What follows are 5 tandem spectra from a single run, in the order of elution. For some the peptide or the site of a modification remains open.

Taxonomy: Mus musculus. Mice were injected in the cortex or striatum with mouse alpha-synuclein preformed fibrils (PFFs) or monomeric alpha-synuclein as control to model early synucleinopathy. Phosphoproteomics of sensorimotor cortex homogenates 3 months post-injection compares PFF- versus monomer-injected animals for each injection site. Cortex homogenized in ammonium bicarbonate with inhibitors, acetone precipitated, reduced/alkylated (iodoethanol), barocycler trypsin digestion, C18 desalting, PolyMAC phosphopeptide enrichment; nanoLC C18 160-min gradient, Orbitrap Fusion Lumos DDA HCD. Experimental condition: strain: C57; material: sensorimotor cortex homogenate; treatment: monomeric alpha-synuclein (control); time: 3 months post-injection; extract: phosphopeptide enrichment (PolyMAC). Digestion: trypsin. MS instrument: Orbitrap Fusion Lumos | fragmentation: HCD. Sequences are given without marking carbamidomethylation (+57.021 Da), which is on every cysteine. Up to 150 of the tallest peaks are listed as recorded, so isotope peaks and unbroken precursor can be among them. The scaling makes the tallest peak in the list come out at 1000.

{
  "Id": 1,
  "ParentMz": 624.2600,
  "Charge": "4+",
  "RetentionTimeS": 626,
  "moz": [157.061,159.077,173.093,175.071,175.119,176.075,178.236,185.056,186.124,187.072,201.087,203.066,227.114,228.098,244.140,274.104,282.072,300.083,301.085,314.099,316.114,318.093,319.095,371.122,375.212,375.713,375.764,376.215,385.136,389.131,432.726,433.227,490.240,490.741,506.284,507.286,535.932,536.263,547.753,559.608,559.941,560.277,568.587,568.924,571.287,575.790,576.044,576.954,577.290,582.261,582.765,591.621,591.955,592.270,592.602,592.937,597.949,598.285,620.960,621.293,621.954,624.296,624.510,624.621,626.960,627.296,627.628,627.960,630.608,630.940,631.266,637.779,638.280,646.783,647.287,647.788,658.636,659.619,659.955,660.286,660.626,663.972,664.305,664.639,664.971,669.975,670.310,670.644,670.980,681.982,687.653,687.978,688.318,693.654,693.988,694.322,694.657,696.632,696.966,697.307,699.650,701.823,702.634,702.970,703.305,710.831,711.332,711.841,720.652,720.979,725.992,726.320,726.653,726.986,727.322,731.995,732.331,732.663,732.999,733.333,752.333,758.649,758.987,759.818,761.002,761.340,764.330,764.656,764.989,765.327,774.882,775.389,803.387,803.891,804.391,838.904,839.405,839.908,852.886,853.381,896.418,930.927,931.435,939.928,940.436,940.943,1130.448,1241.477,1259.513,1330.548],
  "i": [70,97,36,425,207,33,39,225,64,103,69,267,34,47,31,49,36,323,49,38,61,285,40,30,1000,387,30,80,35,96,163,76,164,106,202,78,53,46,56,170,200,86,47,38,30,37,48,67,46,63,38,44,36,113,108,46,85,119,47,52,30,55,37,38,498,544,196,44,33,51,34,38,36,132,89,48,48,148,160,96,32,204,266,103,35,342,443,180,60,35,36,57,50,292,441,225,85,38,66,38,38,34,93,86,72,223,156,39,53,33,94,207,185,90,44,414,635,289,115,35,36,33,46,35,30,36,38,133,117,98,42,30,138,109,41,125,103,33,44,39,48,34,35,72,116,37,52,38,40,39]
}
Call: DSDAESDAGKKES[Phospho]DDDSRPPHR
Est. probability: 99%
Marked peaks: [(159.077, "int(DA-CO)"), (173.093, "int(AE-CO)"), (175.071, "a2"), (175.119, "y1"), (176.075, "a2 iso1"), (185.056, "b2-H2O"), (186.124, "int(GK)"), (187.072, "int(DA)"), (201.087, "int(AE)"), (203.066, "b2"), (244.140, "int(SR)"), (274.104, "int(SDA)"), (300.083, "b3-H2O"), (301.085, "b3-H2O iso1"), (316.114, "int(DAE)"), (318.093, "b3"), (319.095, "b3 iso1"), (371.122, "b4-H2O"), (375.212, "y6²⁺"), (375.713, "y6²⁺ iso1"), (376.215, "y6²⁺ iso2"), (389.131, "b4"), (432.726, "y7²⁺"), (433.227, "y7²⁺ iso1"), (490.240, "y8²⁺"), (490.741, "y8²⁺ iso1"), (506.284, "y4"), (507.286, "y4 iso1"), (547.753, "y9²⁺"), (568.587, "y14³⁺"), (568.924, "y14³⁺ iso1"), (582.261, "y10-H3PO4²⁺"), (582.765, "y10-H3PO4²⁺ iso1"), (592.270, "y15³⁺"), (592.602, "y15³⁺ iso1"), (592.937, "y15³⁺ iso2"), (630.608, "y16³⁺"), (630.940, "y16³⁺ iso1"), (646.783, "y11-H3PO4²⁺"), (647.287, "y11-H3PO4²⁺ iso1"), (647.788, "y11-H3PO4²⁺ iso2"), (659.619, "y17³⁺"), (659.955, "y17³⁺ iso1"), (660.286, "y17³⁺ iso2"), (660.626, "y17³⁺ iso3"), (702.634, "y18³⁺"), (702.970, "y18³⁺ iso1"), (703.305, "y18³⁺ iso2"), (710.831, "y12-H3PO4²⁺"), (711.332, "y12-H3PO4²⁺ iso1"), (726.320, "y19³⁺"), (726.653, "y19³⁺ iso1"), (726.986, "y19³⁺ iso2"), (727.322, "y19³⁺ iso3"), (759.818, "y12²⁺"), (764.656, "y20³⁺"), (764.989, "y20³⁺ iso1"), (765.327, "y20³⁺ iso2"), (774.882, "y13-H3PO4²⁺"), (775.389, "y13-H3PO4²⁺ iso1"), (803.387, "y14-H3PO4²⁺"), (803.891, "y14-H3PO4²⁺ iso1"), (804.391, "y14-H3PO4²⁺ iso2"), (838.904, "y15-H3PO4²⁺"), (839.405, "y15-H3PO4²⁺ iso1"), (839.908, "y15-H3PO4²⁺ iso2"), (896.418, "y16-H3PO4²⁺")]

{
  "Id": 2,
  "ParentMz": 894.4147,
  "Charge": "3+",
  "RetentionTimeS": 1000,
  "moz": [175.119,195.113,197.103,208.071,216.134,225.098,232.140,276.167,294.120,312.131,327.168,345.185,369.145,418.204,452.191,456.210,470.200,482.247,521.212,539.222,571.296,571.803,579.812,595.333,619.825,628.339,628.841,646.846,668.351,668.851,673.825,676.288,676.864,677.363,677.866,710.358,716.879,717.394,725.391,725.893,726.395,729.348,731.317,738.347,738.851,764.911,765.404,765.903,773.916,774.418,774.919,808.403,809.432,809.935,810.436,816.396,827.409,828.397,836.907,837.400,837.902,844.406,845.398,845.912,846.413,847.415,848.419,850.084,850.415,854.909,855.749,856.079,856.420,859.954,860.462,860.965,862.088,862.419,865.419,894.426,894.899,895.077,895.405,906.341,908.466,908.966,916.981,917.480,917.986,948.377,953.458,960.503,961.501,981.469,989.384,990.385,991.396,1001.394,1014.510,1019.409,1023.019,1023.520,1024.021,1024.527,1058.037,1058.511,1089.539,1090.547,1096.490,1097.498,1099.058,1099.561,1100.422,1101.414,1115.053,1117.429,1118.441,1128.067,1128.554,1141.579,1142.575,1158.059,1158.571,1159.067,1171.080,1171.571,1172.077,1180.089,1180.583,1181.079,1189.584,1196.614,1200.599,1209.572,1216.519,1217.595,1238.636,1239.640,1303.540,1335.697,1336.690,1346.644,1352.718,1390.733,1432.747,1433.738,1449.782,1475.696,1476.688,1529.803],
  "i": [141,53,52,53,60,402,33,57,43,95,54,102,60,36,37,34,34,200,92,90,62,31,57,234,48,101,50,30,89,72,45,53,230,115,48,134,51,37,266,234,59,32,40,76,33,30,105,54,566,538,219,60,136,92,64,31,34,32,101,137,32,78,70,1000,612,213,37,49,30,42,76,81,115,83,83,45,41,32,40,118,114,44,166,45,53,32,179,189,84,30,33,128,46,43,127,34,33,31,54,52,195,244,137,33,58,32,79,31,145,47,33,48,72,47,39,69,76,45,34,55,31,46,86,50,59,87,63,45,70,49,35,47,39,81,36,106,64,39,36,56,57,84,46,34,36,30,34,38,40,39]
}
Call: SHSGTS[Phospho]PDNTAPPPPPPRPQPSHSR
Est. probability: 98%
Marked peaks: [(175.119, "y1"), (195.113, "int(PP)"), (197.103, "a2"), (225.098, "b2"), (294.120, "b3-H2O"), (312.131, "b3"), (452.191, "b5-H2O"), (470.200, "b5"), (539.222, "b6-H3PO4"), (571.296, "y10-NH3²⁺"), (571.803, "y10-NH3²⁺ iso1"), (579.812, "y10²⁺"), (619.825, "y11-NH3²⁺"), (628.339, "y11²⁺"), (628.841, "y11²⁺ iso1"), (668.351, "y12-NH3²⁺"), (668.851, "y12-NH3²⁺ iso1"), (676.864, "y12²⁺"), (677.363, "y12²⁺ iso1"), (677.866, "y12²⁺ iso2"), (716.879, "y13-NH3²⁺"), (725.391, "y13²⁺"), (725.893, "y13²⁺ iso1"), (726.395, "y13²⁺ iso2"), (764.911, "y14-H2O²⁺"), (765.404, "y14-NH3²⁺"), (765.903, "y14-NH3²⁺ iso1"), (773.916, "y14²⁺"), (774.418, "y14²⁺ iso1"), (774.919, "y14²⁺ iso2"), (808.403, "y7"), (809.432, "y15²⁺"), (809.935, "y15²⁺ iso1"), (810.436, "y15²⁺ iso2"), (859.954, "y16²⁺"), (860.462, "y16²⁺ iso1"), (860.965, "y16²⁺ iso2"), (908.466, "y17-NH3²⁺"), (908.966, "y17-NH3²⁺ iso1"), (916.981, "y17²⁺"), (917.480, "y17²⁺ iso1"), (917.986, "y17²⁺ iso2"), (1014.510, "y19-NH3²⁺"), (1023.019, "y19²⁺"), (1023.520, "y19²⁺ iso1"), (1024.021, "y19²⁺ iso2"), (1024.527, "y19²⁺ iso3"), (1141.579, "y10-NH3"), (1142.575, "y10-NH3 iso1"), (1180.089, "y23-H3PO4²⁺"), (1180.583, "y23-H3PO4²⁺ iso1"), (1181.079, "y23-H3PO4²⁺ iso2"), (1238.636, "y11-NH3"), (1239.640, "y11-NH3 iso1"), (1335.697, "y12-NH3"), (1336.690, "y12-NH3 iso1"), (1352.718, "y12"), (1432.747, "y13-NH3"), (1449.782, "y13"), (1529.803, "y14-NH3")]

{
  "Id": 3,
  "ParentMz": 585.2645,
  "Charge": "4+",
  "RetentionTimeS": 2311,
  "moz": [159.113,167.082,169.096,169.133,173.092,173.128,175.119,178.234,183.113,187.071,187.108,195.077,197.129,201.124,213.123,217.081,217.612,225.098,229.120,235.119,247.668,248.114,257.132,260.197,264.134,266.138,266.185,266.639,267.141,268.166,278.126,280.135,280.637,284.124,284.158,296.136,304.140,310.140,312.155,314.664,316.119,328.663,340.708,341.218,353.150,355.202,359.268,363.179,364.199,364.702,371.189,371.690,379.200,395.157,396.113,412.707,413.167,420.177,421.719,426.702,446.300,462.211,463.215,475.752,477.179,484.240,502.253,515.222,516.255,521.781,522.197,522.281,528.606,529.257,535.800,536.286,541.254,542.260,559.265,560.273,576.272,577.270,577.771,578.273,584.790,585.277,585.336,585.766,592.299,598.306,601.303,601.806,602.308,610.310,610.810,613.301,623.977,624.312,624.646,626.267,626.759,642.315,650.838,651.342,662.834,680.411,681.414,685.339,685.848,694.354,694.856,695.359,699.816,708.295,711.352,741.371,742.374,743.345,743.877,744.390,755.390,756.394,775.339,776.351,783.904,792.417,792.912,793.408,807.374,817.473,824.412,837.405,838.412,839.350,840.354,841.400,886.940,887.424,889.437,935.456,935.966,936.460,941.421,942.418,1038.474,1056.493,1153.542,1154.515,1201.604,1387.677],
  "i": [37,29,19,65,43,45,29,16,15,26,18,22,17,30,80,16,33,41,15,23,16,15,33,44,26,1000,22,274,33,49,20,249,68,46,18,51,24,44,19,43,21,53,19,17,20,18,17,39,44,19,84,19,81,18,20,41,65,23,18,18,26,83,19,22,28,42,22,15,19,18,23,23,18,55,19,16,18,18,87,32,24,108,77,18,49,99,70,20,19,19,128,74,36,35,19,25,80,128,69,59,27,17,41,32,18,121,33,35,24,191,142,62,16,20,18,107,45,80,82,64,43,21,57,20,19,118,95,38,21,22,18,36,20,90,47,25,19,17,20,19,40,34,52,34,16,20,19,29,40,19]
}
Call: HSAPS[Phospho]PPVSVGS[Phospho]EEHPHSVLK
Est. probability: 98%
Marked peaks: [(225.098, "b2"), (260.197, "y2"), (278.126, "b3-H2O"), (280.135, "b6-H3PO4²⁺"), (280.637, "b6-H3PO4²⁺ iso1"), (296.136, "b3"), (328.663, "b7-H3PO4²⁺"), (340.708, "y6²⁺"), (359.268, "y3"), (446.300, "y4"), (462.211, "b5-H3PO4"), (463.215, "b5-H3PO4 iso1"), (559.265, "b6-H3PO4"), (560.273, "b6-H3PO4 iso1"), (601.303, "y11-H3PO4²⁺"), (601.806, "y11-H3PO4²⁺ iso1"), (602.308, "y11-H3PO4²⁺ iso2"), (650.838, "y12-H3PO4²⁺"), (651.342, "y12-H3PO4²⁺ iso1"), (680.411, "y6"), (681.414, "y6 iso1"), (694.354, "y13-H3PO4²⁺"), (694.856, "y13-H3PO4²⁺ iso1"), (695.359, "y13-H3PO4²⁺ iso2"), (699.816, "y12²⁺"), (743.345, "y13²⁺"), (755.390, "b8-H3PO4"), (756.394, "b8-H3PO4 iso1"), (792.417, "y15-H3PO4²⁺"), (792.912, "y15-H3PO4²⁺ iso1"), (793.408, "y15-H3PO4²⁺ iso2"), (817.473, "y7"), (841.400, "y15²⁺"), (1201.604, "y11-H3PO4")]

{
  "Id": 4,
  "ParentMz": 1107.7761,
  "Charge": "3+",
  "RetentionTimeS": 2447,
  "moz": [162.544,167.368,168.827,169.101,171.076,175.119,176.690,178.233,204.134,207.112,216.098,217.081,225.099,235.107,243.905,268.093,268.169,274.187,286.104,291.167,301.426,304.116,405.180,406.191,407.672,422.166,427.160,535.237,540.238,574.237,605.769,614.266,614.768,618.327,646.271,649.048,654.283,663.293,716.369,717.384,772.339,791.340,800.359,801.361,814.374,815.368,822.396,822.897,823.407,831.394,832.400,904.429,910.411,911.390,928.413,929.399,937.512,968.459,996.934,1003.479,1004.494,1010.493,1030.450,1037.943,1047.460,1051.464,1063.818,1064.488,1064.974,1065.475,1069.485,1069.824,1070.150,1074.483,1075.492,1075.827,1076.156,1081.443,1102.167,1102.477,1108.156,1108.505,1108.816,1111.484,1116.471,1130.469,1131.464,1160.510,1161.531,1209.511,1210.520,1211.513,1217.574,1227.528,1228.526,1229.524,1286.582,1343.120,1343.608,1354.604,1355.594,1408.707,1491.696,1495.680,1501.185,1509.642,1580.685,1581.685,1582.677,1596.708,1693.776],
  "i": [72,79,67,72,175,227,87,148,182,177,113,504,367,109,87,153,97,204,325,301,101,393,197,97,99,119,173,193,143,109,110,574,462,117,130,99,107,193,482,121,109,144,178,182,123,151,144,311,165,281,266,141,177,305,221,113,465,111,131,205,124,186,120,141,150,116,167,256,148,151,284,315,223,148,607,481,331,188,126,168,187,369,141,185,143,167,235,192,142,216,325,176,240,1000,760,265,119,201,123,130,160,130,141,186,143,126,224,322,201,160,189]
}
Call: TDSFS[Phospho]NTASSPDATS[Phospho]PTGPLPSDQHQEDSGK
Est. probability: 20%
Runners-up: TDSFS[Phospho]NTASS[Phospho]PDATSPTGPLPSDQHQEDSGK, 15%; TDSFSNT[Phospho]ASSPDATS[Phospho]PTGPLPSDQHQEDSGK, 10%; TDSFSNT[Phospho]ASS[Phospho]PDATSPTGPLPSDQHQEDSGK, 5%
Same sequence; the site is what is uncertain.
Marked peaks under the best match: [(204.134, "y2"), (217.081, "b2"), (286.104, "b3-H2O"), (291.167, "y3"), (304.116, "b3"), (406.191, "y4"), (535.237, "y5"), (614.266, "y11²⁺"), (614.768, "y11²⁺ iso1"), (646.271, "y6-NH3"), (663.293, "y6"), (800.359, "y7"), (801.361, "y7 iso1"), (910.411, "y8-H2O"), (911.390, "y8-NH3"), (928.413, "y8"), (1130.469, "y10"), (1160.510, "y23-H3PO4²⁺"), (1209.511, "y23²⁺"), (1227.528, "y11"), (1228.526, "y11 iso1"), (1229.524, "y11 iso2")]

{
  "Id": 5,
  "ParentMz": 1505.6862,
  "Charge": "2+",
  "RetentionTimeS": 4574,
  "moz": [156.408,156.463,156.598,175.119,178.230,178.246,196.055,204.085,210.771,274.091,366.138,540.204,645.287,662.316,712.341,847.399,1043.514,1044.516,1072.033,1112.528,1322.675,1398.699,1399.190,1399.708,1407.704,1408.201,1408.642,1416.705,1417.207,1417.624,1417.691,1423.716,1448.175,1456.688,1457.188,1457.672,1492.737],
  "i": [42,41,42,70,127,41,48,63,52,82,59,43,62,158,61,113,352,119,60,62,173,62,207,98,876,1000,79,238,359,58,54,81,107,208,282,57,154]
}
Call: GRIPIVAQNSEEES[Phospho]PLS[Phospho]PVGQPMGMAR
Est. probability: 90%
Marked peaks: [(175.119, "y1"), (645.287, "y6-NH3"), (662.316, "y6"), (847.399, "y8"), (1043.514, "y10"), (1044.516, "y10 iso1"), (1112.528, "y11-H3PO4"), (1322.675, "y13-H3PO4"), (1423.716, "b13"), (1456.688, "precursor-H3PO4²⁺"), (1457.188, "precursor-H3PO4²⁺ iso1"), (1492.737, "b14-H3PO4")]